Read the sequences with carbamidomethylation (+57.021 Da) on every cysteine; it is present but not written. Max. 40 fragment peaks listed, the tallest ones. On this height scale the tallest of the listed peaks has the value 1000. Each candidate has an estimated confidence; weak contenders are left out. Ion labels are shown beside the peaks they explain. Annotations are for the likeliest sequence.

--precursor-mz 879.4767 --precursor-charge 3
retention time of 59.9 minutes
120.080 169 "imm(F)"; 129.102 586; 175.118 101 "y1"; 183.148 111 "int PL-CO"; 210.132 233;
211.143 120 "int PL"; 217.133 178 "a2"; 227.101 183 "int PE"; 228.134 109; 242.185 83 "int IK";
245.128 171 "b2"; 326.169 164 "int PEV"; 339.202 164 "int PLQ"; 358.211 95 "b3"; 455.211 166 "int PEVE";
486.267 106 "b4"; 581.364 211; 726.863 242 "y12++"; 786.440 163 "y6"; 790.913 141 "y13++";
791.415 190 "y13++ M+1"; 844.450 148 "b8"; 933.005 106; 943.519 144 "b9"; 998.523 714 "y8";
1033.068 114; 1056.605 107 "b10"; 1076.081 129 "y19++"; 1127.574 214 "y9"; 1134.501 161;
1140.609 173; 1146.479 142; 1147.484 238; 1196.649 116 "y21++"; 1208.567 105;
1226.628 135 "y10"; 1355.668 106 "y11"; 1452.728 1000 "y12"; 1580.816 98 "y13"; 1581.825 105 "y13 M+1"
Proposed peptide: FPLQSTVAVIKPEVEPDQQEIIR
Confidence: firm, 99%
Molecular formula: C119H194N30O37; Error: -5.2 ppm; Protein match: guanylate kinase (LOC116288068, A0A6P8H575); Location: 522-544; Observed mass: 2635.408 Da; Cleavage: one end was not made by the enzyme; Order not fixed by the main ion series: F1-P2, S5-A8, P16-D17, Q18-I22

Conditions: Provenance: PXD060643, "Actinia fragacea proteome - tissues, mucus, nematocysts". The biological source of the sample is Actinia fragacea. The sample: extract: SDT buffer protein extract, trypsin digest. The peptides result from digestion with trypsin. The fragmentation method was HCD, and the measurements were made on Q Exactive HF.